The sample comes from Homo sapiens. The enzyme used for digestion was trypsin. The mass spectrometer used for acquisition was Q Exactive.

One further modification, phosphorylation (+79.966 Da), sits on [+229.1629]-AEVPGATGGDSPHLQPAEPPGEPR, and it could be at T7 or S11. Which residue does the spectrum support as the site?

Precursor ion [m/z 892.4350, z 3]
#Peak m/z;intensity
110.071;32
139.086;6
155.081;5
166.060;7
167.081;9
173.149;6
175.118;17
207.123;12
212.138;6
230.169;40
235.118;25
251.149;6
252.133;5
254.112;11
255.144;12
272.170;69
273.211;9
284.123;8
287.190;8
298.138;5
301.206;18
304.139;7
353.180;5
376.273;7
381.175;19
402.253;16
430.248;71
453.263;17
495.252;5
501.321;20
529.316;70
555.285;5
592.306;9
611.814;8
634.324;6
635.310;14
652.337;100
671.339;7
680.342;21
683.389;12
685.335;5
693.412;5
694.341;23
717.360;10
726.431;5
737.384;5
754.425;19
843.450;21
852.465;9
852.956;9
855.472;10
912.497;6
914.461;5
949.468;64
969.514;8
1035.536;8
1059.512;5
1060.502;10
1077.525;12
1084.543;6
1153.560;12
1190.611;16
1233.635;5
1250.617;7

The modification is assigned to S11: [+229.1629]-AEVPGATGGDS[+79.9663]PHLQPAEPPGEPR. What is seen for b7 at 855.472, b8 at 912.497 and b9 at 969.514 fits S11 and does not fit T7.

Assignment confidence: almost certain
Fragment matches: 110.071: imm. H | 155.081: PG internal | 175.118: y1 | 207.123: PH-CO internal | 230.169: tag ion | 235.118: PH internal | 251.149: HL internal | 252.133: PPG internal | 255.144: y2-NH3 | 272.170: y2 | 273.211: a1 | 284.123: PGE internal | 298.138: PAE internal | 301.206: b1 | 381.175: EPPG internal | 402.253: a2 | 430.248: b2 | 501.321: a3 | 529.316: b3 | 555.285: y5 | 634.324: y6-H2O | 635.310: y6-NH3 | 652.337: y6 | 683.389: b5 | 694.341: b13-H3PO4++ | 726.431: a6 | 754.425: b6 | 855.472: b7 | 912.497: b8 | 949.468: y9 | 969.514: b9 | 1059.512: y10-H2O | 1060.502: y10-NH3 | 1077.525: y10 | 1084.543: b10 | 1153.560: b11-H3PO4 | 1190.611: y11 | 1250.617: b12-H3PO4